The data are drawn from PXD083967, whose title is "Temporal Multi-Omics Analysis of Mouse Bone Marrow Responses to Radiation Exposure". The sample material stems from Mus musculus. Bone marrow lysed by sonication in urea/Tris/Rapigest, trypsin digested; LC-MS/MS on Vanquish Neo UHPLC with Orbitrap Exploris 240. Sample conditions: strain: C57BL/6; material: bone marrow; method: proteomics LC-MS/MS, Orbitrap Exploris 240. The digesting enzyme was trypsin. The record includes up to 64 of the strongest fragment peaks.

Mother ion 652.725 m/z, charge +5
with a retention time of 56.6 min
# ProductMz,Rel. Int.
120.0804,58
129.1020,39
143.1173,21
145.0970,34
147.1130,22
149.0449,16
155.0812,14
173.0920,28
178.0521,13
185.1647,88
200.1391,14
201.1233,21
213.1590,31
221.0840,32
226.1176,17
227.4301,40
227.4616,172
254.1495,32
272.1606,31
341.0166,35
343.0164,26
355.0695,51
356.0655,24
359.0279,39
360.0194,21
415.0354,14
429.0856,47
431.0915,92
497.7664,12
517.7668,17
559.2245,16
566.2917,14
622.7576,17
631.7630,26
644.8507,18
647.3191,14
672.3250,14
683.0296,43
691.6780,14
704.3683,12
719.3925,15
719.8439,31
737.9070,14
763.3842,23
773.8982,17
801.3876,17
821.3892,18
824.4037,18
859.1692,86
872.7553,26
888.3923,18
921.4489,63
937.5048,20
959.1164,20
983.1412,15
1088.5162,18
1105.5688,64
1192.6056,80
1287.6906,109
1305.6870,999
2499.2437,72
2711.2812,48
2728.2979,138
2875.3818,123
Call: VITAFNDGLNH(cam)LDSLKGTFASLSELHC(cam)DK [15%] / VITAFNDGLNHLD(cam)SLKGTFASLSELHC(cam)DK [10%] / VITAFND(cam)GLNHLDSLKGTFASLSELHC(cam)DK [10%] / other [65%]
Ion assignments (best match):
- 120.0804: imm. F
- 129.1020: y1-18
- 147.1130: y1
- 185.1647: a2
- 213.1590: b2
- 254.1495: internal-ASL-18
- 272.1606: internal-ASL
- 559.2245: y4
- 672.3250: y5
- 801.3876: b8-17
- 888.3923: y7
- 959.1164: y25^3
- 1088.5162: y9
- 2499.2437: y22
- 2711.2812: y24-17
- 2728.2979: y24
- 2875.3818: y25